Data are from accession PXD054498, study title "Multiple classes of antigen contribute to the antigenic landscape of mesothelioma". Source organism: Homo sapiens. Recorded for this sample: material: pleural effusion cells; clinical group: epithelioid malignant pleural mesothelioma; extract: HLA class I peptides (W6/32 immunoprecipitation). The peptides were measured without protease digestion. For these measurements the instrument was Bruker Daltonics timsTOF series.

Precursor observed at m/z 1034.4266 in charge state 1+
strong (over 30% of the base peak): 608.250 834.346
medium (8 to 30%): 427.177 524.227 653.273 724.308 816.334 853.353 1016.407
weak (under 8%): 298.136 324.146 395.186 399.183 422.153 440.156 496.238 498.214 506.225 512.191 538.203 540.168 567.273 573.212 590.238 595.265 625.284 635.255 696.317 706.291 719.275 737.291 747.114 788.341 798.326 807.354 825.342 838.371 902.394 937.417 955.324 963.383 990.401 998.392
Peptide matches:
* AEPEPAEEY [99%]
Molecular formula: C45H63N9O19; Monoisotopic mass: 1033.4240 Da; Share of listed intensity explained: 92%; Backbone bonds with an ion: 8 of 8; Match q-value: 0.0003; Source protein: Caprin-1 (CAPRIN1, Q14444); Location: 275-283; Taxon: Homo sapiens; Order taken from the database: none
Matched peaks:
298.136 → b3
324.146 → PEP internal
395.186 → PEPA internal
399.183 → a4
422.153 → y3-H2O
427.177 → b4
496.238 → a5
524.227 → b5
567.273 → a6
590.238 → y5-H2O
595.265 → b6
608.250 → y5
653.273 → PEPAEE internal
696.317 → a7
706.291 → b7-H2O
719.275 → y6-H2O
724.308 → b7
737.291 → y6
816.334 → y7-H2O
825.342 → a8
834.346 → y7
853.353 → b8
963.383 → y8
1016.407 → prec-H2O